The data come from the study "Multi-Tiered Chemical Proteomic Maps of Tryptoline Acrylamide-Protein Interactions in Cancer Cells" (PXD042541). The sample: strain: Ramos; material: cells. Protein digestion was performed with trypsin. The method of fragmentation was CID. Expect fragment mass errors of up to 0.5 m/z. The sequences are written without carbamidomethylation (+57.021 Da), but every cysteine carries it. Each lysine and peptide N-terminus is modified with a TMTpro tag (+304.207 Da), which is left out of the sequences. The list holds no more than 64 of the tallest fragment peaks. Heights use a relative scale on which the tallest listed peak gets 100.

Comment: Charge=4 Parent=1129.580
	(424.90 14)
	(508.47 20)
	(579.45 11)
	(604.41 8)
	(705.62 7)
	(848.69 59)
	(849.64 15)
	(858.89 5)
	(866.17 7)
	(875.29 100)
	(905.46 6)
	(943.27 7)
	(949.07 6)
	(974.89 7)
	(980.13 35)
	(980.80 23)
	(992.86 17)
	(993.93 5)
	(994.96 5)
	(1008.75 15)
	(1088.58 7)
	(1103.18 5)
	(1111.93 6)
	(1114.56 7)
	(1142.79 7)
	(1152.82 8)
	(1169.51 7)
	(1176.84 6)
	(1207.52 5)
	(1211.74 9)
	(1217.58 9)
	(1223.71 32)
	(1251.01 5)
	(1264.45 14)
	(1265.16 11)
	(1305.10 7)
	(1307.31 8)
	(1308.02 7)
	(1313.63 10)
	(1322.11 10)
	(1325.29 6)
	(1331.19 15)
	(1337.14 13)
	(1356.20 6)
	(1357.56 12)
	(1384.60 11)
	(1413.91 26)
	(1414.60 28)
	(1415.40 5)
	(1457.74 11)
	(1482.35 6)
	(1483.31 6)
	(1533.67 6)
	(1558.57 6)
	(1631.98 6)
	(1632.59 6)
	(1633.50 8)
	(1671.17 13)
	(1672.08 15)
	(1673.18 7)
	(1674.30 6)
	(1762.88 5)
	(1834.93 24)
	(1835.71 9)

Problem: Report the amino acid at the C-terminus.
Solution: Residue: lysine (K).

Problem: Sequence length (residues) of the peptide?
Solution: A total of 37 residues.

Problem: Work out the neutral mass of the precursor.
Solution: 4514.291 Da, i.e. (m/z − 1.00728) × 4.

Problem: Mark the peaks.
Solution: 424.90 -> y6 2+, 508.47 -> y2, 579.45 -> y3, 604.41 -> b3, 705.62 -> b4, 848.69 -> y6, 849.64 -> y6 13C, 875.29 -> b12 2+, 980.13 -> b14 2+, 992.86 -> y8, 993.93 -> y8 13C, 1008.75 -> b15 2+, 1142.79 -> b9, 1152.82 -> y9, 1211.74 -> b10-H2O, 1251.01 -> y22 2+, 1264.45 -> b20 2+, 1305.10 -> y34 3+, 1322.11 -> b21 2+, 1357.56 -> b22 2+, 1384.60 -> y25 2+, 1413.91 -> b23 2+, 1457.74 -> b24 2+, 1558.57 -> b26 2+, 1631.98 -> b27 2+

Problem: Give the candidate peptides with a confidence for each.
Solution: EGITGPPADSSKPIGPDDAIDALSSDFTCGSPTAAGK
Match probability: 99%
Not ruled out: n/a

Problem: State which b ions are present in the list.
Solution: b3, b4, b9, b12, b14, b15, b20, b21, b22, b23, b24, b26 and b27.